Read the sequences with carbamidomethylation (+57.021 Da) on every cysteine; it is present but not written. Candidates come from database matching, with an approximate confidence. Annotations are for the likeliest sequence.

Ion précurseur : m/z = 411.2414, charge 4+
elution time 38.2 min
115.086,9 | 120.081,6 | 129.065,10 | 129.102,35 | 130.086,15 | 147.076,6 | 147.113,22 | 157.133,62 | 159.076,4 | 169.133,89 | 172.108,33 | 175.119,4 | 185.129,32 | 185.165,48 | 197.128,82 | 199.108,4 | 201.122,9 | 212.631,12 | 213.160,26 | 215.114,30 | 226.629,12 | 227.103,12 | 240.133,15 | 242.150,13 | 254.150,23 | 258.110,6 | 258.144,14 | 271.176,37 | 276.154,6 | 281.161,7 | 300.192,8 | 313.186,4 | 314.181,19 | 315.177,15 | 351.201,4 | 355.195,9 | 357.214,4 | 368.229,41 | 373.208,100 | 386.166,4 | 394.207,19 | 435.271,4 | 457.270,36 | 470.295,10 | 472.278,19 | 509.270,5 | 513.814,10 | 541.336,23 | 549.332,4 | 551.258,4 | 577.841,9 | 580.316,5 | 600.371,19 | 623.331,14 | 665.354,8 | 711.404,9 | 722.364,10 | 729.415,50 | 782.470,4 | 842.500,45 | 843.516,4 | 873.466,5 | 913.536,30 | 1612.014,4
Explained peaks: 129.102 y1-H2O; 130.086 y1-NH3; 147.113 y1; 185.165 a2; 213.160 b2; 242.150 int. GAI; 258.144 y2-H2O; 276.154 y2; 300.192 b3; 313.186 int. GAIA; 355.195 y3-H2O; 357.214 int. EKV; 373.208 y3; 457.270 y8(2+); 470.295 int. LEKV; 472.278 y4; 513.814 y9(2+); 549.332 y10(2+); 577.841 y11(2+); 600.371 y5; 711.404 b8-H2O; 729.415 b8; 842.500 y7; 913.536 b10
Candidates, best first:
1) VISSTGAIALEKVPEK (confidence 0.99)
Modifications: none
Share of listed intensity explained: 44%
Bond coverage: 13 of 15
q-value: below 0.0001
Protein: Dihydrolipoyl dehydrogenase (SMACR_08297, A0A8S8ZJB7)
Protein positions: 197-212
Precursor neutral mass: 1640.936 Da

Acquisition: Biological source: Sordaria macrospora. Sample details: strain: R19027 (wild type); genotype: wild type; genome: PRJNA391581; material: mycelium; time: 7 days; medium: BMM liquid medium; method: trypsin digestion, pH 8. The protease here was trypsin.